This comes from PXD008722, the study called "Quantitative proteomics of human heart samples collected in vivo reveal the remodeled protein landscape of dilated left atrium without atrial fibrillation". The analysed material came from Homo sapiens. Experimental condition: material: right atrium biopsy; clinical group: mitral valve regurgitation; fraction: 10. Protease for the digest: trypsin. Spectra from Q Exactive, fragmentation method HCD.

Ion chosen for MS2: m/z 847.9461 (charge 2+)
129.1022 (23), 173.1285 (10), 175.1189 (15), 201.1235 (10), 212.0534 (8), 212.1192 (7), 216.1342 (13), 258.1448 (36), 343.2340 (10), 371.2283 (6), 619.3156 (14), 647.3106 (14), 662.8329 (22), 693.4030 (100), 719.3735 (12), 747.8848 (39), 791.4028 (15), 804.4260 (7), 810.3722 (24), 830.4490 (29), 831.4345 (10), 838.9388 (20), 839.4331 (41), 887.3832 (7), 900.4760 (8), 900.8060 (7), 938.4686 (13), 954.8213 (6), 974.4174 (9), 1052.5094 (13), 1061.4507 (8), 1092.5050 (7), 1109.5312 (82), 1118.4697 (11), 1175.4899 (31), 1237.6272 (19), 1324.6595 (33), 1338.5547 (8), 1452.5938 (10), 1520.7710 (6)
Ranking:
1. SLGLSKGNKYSAQGER	99%
Mods: none
Elemental formula: C71H119N23O25
Precursor error: +1.7 ppm
Bond coverage: 11 of 15
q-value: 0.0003
From protein: Eukaryotic translation elongation factor 1 epsilon-1 (EEF1E1, O43324)
Protein's organism: Homo sapiens
Measured neutral mass: 1693.878 Da
Stretches of unproven order: S11-E15
Peak assignments: [(175.1189, "y1+"), (647.3106, "y6+"), (810.3722, "y7+"), (938.4686, "y8+"), (1052.5094, "y9+"), (1109.5312, "y10+"), (1237.6272, "y11+"), (619.3156, "y11++"), (1324.6595, "y12+"), (662.8329, "y12++"), (719.3735, "y13++"), (747.8848, "y14++"), (804.4260, "y15++"), (201.1235, "b2+"), (258.1448, "b3+"), (371.2283, "b4+"), (1520.7710, "b15+"), (1092.5050, "y10-NH3+"), (173.1285, "a2+"), (343.2340, "a4+"), (838.9388, "precursor-H2O++"), (839.4331, "precursor-NH3++"), (216.1342, "int. SK")]